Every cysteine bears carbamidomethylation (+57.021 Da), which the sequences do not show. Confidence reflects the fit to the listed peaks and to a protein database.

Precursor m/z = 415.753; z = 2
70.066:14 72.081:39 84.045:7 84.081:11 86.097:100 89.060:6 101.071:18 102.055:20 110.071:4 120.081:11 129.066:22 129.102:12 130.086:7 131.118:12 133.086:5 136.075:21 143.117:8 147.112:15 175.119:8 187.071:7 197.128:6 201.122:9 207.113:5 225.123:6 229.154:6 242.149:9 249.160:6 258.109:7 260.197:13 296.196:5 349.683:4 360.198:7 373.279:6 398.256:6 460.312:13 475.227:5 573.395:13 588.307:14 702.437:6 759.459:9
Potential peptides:
  AGEISLLK (0.99)
Elemental formula: C37H67N9O12
Share of listed intensity explained: 59%
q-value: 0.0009
Protein's organism: Mus musculus
Neutral mass: 829.491 Da
Residues the ladder does not order: none
Annotated peaks:
  84.05 imm(E-H2O)
  84.08 imm(K-NH3)
  86.10 imm(L/I)
  101.07 a2
  102.06 imm(E)
  129.07 b2
  129.10 y1-H2O
  130.09 y1-NH3
  147.11 y1
  187.07 int GE
  201.12 int IS
  258.11 b3
  260.20 y2
  373.28 y3
  460.31 y4
  573.40 y5
  702.44 y6
  759.46 y7

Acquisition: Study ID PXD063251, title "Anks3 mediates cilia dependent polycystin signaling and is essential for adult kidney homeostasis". Sampled organism(s): Mus musculus. Sample conditions: strain: Pkd1 flox/flox; Pax8rtTA; TetOCre; material: primary kidney cell culture; extract: anti-Anks3 immunoprecipitate, 75 kDa gel band. Cleaved with trypsin. Note that the instrument was Q Exactive Plus.